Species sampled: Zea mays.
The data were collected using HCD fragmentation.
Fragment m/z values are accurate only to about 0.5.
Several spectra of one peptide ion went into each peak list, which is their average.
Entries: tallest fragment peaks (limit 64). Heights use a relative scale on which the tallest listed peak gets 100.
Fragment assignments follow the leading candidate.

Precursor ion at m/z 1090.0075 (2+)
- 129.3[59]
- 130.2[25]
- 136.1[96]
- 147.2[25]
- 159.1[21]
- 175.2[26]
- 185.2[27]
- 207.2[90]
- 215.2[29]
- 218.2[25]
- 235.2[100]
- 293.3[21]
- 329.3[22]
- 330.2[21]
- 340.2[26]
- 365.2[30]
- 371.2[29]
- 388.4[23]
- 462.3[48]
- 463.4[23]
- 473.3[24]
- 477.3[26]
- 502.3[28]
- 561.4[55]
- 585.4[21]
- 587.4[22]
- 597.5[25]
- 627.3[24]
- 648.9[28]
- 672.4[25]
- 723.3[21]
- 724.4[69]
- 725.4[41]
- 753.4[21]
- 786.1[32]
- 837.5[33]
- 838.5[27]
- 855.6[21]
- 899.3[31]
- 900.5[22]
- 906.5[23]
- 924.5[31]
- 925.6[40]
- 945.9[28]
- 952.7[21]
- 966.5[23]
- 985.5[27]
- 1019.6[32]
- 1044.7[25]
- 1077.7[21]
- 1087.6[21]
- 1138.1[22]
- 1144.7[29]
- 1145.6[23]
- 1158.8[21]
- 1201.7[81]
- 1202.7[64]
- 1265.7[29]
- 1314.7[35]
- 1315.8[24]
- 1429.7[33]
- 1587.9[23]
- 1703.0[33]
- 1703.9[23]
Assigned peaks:
- y(1), 147.2
- y(2), 218.2
- y(4), 462.3
- y(5), 561.4
- y(6), 724.4
- y(7), 837.5
- y(8), 924.5
- y(9), 1087.6
- y(10), 1144.7
- y(11), 1201.7
- y(12), 1314.7
- y(13), 1429.7
- y(15), 1587.9
- y(16), 1703.0
- b(2), 235.2
- b(4), 477.3
- y(3)-H2O, 329.3
- y(8)-H2O, 906.5
- y(12)-H2O^2, 648.9
- a(2), 207.2
- immonium Y, 136.1
- y(6) M+1, 725.4
- y(10) M+1, 1145.6
- y(11) M+1, 1202.7
- y(12) M+1, 1315.8
- y(16) M+1, 1703.9
Leading candidate: AYELN(+0.98)GTDLGGYSLYVDEAK (confidence 99%)
Modified residues: deamidation on N5
Cleavages seen: 15 of 19
Order not shown by the fragments: A1-Y2, E3-L4, G6-T7, D17-E18